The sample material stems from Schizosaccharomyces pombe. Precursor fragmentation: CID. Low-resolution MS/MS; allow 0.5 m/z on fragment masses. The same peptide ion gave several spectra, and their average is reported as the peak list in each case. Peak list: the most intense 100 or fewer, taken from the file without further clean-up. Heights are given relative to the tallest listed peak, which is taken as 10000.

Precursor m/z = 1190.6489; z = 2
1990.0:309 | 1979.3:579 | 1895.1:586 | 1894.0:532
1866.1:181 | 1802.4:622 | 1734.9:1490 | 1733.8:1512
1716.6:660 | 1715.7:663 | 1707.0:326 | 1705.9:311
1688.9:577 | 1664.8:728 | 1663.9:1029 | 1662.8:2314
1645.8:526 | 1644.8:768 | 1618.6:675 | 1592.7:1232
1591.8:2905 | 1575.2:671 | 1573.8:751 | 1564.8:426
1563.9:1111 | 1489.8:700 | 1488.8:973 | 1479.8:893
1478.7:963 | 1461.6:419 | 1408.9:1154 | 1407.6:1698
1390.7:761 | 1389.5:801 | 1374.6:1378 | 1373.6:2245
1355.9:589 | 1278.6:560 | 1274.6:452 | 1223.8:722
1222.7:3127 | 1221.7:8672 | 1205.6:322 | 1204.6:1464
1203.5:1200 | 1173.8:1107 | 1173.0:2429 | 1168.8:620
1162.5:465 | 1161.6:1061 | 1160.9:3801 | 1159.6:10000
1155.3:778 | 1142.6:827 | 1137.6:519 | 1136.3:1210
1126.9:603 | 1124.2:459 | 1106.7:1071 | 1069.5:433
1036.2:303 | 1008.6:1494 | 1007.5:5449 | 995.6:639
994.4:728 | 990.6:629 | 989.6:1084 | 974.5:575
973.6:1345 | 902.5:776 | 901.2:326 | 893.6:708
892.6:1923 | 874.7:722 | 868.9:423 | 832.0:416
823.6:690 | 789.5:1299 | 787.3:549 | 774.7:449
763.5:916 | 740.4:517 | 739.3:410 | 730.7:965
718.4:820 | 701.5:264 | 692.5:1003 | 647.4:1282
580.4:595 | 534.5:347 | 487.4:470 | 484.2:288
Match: RPLVIIAEDVDGEALAAC[+57.0215]ILNK
Chance of being right: 0.99
Not ruled out: none found
Theoretical neutral mass: 2379.2832 Da
Cleavages seen: 13 of 21
Source protein: Heat shock protein 60, mitochondrial (hsp60, Q09864)
Interpreted peaks: 487.4 is y4; 647.4 is y5; 718.4 is y6; 789.5 is y7; 902.5 is y8; 973.6 is y9; 1159.6 is y11; 580.4 is y11^2+; 1274.6 is y12; 1373.6 is y13; 1488.8 is y14; 1688.9 is y16; 692.5 is b6; 763.5 is b7; 892.6 is b8; 1007.5 is b9; 1106.7 is b10; 1221.7 is b11; 1278.6 is b12; 1407.6 is b13; 1478.7 is b14; 1591.8 is b15; 1662.8 is b16; 1733.8 is b17; 1894.0 is b18; 1142.6 is y11-NH3; 874.7 is b8-H2O; 989.6 is b9-H2O; 1203.5 is b11-H2O; 1204.6 is b11-NH3; 1389.5 is b13-H2O; 1461.6 is b14-NH3; 1573.8 is b15-H2O; 1644.8 is b16-H2O; 1990.0 is b19-NH3; 1563.9 is a15; 1705.9 is a17; 1866.1 is a18; 893.6 is b8 isotope; 974.5 is y9 isotope; 1008.6 is b9 isotope; 1205.6 is b11-NH3 isotope; 1222.7 is b11 isotope; 1374.6 is y13 isotope; 1479.8 is b14 isotope; 1489.8 is y14 isotope; 1592.7 is b15 isotope; 1663.9 is b16 isotope; 1734.9 is b17 isotope; 1895.1 is b18 isotope